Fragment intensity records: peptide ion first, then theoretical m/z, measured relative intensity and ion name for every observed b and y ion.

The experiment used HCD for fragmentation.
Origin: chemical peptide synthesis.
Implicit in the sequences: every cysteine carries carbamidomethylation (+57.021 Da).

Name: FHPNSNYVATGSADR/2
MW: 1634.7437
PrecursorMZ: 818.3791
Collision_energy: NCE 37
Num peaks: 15
175.119 24 y1
285.135 100 b2
361.183 2 y3
448.215 3 y4
505.237 5 y5
606.284 8 y6
676.315 3 y13 2+
677.321 24 y7
744.845 2 y14 2+
776.390 16 y8
939.453 11 y9
1053.496 7 y10
1140.528 18 y11
1254.571 12 y12
1351.624 97 y13

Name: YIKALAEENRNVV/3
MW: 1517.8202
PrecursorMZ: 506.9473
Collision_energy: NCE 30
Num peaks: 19
118.086 43 y1
217.155 5 y2
277.155 19 b2
330.708 6 b6 2+
395.229 3 b7 2+
405.250 4 b3
476.287 16 b4
487.299 8 y4
589.371 14 b5
594.822 13 b10 2+
601.342 35 y5
621.844 18 y11 2+
651.844 100 b11 2+
660.408 16 b6
678.386 7 y12 2+
701.378 16 b12 2+
730.384 35 y6
789.451 7 b7
859.427 15 y7

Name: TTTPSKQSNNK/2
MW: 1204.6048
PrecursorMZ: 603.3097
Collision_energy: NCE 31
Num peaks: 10
147.113 30 y1
203.103 27 b2
261.156 11 y2
451.738 95 y8 2+
462.231 11 y4
502.262 62 y9 2+
552.786 22 y10 2+
590.289 16 y5
902.469 100 y8
1003.517 35 y9

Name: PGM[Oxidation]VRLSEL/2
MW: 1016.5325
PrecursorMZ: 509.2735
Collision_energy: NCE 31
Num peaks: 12
132.102 41 y1
155.081 27 b2
302.117 20 b3
379.205 17 b7 2+
443.726 32 b8 2+
557.286 11 b5
617.362 19 y5
716.430 35 y6
757.403 17 b7
863.466 23 y7
886.445 24 b8
920.487 100 y8

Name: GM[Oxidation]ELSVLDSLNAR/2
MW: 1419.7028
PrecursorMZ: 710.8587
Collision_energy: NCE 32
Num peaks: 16
175.119 9 y1
205.064 63 b2
246.156 5 y2
334.107 87 b3
360.199 10 y3
447.191 12 b4
473.283 7 y4
534.223 5 b5
560.315 56 y5
633.291 3 b6
675.342 52 y6
788.426 77 y7
887.495 41 y8
974.527 100 y9
1087.611 24 y10
1216.653 22 y11

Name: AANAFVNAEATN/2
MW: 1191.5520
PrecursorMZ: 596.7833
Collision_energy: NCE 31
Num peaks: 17
133.061 100 y1
143.081 10 b2
234.108 63 y2
257.124 34 b3
305.146 12 y3
328.162 32 b4
434.188 6 y4
475.230 21 b5
505.225 5 y5
574.298 15 b6
619.268 7 y6
688.341 6 b7
718.337 3 y7
759.378 10 b8
865.405 9 y8
888.421 7 b9
959.458 4 b10

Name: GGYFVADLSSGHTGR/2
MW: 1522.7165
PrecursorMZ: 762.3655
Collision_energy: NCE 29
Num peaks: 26
175.119 3 y1
232.140 8 y2
278.114 68 b3
333.188 10 y3
407.712 3 y8 2+
425.182 40 b4
465.225 3 y9 2+
470.247 6 y4
500.744 10 y10 2+
524.250 14 b5
527.268 12 y5
550.278 14 y11 2+
595.287 5 b6
596.275 2 b12 2+
614.300 21 y6
623.812 13 y12 2+
701.333 47 y7
705.344 3 y13 2+
710.314 3 b7
814.417 35 y8
823.398 2 b8
929.444 48 y9
1000.481 100 y10
1099.549 37 y11
1191.543 2 b12
1246.617 7 y12